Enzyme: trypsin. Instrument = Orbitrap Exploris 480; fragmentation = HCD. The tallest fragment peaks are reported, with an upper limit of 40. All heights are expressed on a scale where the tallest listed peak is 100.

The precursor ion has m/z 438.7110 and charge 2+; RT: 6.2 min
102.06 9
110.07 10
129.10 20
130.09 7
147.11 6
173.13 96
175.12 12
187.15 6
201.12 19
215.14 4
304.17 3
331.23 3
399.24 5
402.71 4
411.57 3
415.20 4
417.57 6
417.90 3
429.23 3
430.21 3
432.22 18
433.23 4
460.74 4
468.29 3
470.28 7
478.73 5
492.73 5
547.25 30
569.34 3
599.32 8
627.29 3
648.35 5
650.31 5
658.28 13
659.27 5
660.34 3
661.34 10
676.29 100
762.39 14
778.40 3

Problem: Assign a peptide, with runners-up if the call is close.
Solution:
1. SLEDQER (0.99)

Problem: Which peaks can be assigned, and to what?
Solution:
  175.12 y1
  304.17 y2
  432.22 y3
  547.25 y4
  676.29 y5
  201.12 b2
  415.20 y3-NH3
  658.28 y5-H2O
  659.27 y5-NH3
  173.13 a2
  102.06 imm E
Apparently also in the isolation window: RLEAEM(+15.99)THLAK (3+), giving y1 147.11, y4 468.29, b4 470.28, y5 569.34, b5 599.32